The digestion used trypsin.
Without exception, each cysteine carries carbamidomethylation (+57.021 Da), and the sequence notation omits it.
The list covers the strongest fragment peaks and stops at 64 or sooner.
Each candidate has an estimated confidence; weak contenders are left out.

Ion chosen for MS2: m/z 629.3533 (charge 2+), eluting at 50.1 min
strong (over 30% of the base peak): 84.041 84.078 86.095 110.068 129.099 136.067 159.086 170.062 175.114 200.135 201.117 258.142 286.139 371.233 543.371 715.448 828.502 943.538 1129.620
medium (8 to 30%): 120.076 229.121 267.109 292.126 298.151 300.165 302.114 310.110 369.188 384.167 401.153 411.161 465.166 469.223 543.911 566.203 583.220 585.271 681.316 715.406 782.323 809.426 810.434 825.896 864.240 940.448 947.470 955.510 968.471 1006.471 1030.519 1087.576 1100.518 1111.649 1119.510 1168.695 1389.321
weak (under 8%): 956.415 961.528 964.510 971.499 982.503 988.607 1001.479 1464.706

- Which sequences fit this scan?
  KWDLGDIIAAR
Posterior probability: 0.99

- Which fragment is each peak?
  86.095  Imm-L/I
286.139  internal DLG
298.151  b2-NH3
300.165  y3-NH3
543.371  y5
715.406  y7
810.434  b7-H2O
828.502  y8
943.538  y9
1129.620  y10

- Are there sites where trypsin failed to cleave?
  The number of missed sites is 1: after K1.

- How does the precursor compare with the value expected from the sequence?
  +3.4 ppm, based on a calculated m/z of 629.3511.

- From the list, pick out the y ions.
  y5, y7, y8, y9 and y10.